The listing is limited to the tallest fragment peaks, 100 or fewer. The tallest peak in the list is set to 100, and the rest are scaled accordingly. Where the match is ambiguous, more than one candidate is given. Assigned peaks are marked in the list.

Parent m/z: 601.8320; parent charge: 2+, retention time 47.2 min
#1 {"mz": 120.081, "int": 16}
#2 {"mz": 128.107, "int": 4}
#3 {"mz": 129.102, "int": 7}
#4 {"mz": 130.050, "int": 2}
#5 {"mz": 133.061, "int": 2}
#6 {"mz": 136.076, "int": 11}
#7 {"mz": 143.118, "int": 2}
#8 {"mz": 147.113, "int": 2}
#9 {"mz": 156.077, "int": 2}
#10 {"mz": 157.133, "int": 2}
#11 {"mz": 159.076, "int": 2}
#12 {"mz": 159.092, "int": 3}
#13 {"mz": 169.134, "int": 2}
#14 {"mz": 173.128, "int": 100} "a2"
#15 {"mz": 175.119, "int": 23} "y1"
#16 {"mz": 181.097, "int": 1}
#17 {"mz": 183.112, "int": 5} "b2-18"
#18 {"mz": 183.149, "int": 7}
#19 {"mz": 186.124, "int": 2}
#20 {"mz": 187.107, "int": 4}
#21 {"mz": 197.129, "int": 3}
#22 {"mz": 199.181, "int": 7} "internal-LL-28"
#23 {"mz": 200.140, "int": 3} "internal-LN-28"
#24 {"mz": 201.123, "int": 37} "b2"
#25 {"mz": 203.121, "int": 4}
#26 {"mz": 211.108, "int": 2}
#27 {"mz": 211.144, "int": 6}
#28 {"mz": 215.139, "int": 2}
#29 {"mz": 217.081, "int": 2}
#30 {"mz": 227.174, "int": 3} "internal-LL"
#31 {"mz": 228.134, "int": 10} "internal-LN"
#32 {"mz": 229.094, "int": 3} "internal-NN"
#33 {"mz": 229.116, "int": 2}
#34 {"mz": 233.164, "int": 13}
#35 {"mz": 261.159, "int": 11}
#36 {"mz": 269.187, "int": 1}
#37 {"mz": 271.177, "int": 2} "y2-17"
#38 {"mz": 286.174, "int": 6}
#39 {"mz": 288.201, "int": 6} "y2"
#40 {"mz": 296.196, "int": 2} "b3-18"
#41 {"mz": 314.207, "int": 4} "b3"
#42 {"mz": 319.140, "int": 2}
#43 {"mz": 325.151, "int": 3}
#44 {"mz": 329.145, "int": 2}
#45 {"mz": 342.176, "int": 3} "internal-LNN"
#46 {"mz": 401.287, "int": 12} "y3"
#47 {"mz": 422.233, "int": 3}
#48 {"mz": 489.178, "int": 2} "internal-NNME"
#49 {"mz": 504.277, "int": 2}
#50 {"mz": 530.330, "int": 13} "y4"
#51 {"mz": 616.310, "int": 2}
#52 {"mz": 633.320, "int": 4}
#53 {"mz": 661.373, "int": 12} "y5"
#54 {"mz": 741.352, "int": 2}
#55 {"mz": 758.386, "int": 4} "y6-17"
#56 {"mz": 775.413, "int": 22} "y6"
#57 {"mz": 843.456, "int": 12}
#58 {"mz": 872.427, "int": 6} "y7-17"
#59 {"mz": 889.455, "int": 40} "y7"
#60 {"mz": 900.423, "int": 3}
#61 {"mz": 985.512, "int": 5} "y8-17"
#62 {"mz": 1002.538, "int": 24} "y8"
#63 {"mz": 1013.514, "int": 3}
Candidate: SLLNNMELIR (confidence 99%)
PTMs: none | Formula: C51H91N15O16S | Monoisotopic mass: 1201.6489 Da | Error: +0.5 ppm | Protein match: Electrogenic aspartate/glutamate antiporter SLC25A13, mitochondrial (Slc25a13, Q9QXX4) | Position in protein: 225-234 | Specificity: one end was not made by the enzyme | Residues whose order the peaks leave open: S1-L2

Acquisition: Organism(s): Mus musculus. Experimental condition: material: kidney mitochondrial membranes; genotype: Ndufs4 knockout (-/-); health: Leigh syndrome model; time: age 4-5 weeks. Protease: trypsin. Acquisition: HCD on Q Exactive HF.